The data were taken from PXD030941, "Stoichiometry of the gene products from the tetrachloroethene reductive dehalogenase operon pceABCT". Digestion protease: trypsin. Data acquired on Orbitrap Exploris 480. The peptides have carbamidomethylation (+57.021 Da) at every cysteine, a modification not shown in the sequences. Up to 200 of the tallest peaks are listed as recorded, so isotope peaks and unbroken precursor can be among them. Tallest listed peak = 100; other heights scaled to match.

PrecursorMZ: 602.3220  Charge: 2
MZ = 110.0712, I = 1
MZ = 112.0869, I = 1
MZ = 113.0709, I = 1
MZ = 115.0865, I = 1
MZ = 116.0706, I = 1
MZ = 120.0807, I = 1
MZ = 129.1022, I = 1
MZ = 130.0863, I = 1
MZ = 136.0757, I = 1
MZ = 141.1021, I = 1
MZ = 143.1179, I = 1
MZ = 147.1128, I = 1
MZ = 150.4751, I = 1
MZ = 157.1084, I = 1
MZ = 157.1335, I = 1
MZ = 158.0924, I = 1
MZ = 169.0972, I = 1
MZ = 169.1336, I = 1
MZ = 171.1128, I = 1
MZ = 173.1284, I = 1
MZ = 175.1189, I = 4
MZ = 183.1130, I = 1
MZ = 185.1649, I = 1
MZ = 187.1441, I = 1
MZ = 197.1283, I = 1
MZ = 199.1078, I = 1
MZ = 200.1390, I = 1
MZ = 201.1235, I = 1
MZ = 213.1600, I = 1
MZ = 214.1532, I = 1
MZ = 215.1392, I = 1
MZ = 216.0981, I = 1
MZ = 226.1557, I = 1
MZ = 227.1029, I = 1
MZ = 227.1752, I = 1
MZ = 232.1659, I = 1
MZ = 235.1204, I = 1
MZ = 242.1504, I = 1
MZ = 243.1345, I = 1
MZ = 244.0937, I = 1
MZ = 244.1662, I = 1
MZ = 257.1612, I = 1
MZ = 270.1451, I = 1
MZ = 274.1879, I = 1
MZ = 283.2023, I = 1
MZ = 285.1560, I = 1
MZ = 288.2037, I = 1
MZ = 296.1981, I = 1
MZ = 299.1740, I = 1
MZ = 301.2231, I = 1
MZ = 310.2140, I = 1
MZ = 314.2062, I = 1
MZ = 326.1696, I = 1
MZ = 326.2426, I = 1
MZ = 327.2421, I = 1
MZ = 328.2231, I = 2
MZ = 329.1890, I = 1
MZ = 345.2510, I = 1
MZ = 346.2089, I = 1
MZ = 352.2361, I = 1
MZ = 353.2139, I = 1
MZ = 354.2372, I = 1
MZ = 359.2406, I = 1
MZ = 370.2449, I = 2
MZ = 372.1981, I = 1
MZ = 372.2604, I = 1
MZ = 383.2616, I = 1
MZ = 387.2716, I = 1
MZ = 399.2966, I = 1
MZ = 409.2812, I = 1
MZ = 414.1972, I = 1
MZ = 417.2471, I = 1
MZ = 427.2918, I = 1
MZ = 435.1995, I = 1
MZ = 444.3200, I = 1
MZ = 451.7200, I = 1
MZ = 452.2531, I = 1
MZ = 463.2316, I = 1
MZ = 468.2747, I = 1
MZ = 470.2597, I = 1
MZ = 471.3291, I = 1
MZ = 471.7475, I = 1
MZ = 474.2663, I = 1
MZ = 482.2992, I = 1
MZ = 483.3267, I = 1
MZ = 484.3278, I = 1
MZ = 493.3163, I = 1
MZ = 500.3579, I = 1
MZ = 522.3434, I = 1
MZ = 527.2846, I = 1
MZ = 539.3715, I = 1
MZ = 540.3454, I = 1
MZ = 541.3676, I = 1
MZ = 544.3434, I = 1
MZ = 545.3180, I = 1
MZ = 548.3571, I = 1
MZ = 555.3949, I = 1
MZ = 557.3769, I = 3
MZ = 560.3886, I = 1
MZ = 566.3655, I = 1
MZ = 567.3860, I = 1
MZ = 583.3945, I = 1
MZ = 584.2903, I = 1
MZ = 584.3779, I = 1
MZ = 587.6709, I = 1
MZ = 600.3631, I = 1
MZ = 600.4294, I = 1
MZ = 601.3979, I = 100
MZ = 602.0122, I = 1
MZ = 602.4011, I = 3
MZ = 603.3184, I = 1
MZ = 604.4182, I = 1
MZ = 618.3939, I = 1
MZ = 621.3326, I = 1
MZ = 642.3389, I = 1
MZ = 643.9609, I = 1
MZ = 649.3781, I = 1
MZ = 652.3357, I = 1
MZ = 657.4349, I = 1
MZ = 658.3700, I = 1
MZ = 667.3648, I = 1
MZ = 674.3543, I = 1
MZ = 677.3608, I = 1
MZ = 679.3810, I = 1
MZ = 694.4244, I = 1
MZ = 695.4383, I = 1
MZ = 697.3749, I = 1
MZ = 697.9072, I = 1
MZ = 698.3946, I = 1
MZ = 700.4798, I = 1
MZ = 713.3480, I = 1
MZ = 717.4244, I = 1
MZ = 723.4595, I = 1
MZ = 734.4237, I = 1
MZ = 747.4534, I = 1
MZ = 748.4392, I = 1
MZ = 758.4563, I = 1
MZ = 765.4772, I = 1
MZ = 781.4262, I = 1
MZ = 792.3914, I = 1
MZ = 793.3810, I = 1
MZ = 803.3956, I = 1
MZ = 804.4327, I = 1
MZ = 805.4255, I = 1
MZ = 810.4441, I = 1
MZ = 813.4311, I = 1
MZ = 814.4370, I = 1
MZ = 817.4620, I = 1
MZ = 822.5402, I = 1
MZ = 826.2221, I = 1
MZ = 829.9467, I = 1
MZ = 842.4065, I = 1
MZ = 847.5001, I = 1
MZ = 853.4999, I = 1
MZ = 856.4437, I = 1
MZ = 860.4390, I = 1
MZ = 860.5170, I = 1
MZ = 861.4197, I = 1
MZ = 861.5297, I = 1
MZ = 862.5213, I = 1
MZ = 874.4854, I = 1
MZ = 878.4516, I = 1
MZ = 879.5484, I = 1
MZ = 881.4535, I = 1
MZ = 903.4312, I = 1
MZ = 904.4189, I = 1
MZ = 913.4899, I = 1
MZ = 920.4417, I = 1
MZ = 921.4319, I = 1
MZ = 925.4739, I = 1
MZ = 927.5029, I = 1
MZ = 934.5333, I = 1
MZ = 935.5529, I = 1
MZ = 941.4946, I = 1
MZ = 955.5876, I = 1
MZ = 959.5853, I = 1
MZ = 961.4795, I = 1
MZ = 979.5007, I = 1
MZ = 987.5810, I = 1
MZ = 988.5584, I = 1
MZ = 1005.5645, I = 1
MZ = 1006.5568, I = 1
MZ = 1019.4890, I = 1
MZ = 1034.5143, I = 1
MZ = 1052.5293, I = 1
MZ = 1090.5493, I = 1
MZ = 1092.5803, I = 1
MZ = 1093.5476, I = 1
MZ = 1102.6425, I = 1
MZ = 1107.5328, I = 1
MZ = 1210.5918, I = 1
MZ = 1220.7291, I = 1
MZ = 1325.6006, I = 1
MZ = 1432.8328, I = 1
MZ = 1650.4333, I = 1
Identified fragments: immonium R-NH3 112.0869, immonium Y 136.0757, a2 143.1179, y1-H2O 157.1084, y1-NH3 158.0924, b2 171.1128, y1 175.1189, y2 288.2037, int. GLQD 414.1972, y3 417.2471, y7-H2O++ 451.7200, b5 527.2846, y5 677.3608, y6 792.3914, y7-NH3 903.4312, y7 920.4417, y9 1090.5493
Candidates: {"LGLQDPYEIR": 0.99}
Modifications: none
Elemental formula: C54H86N14O17
Theoretical neutral mass: 1202.6295 Da
Precursor error: -0.1 ppm
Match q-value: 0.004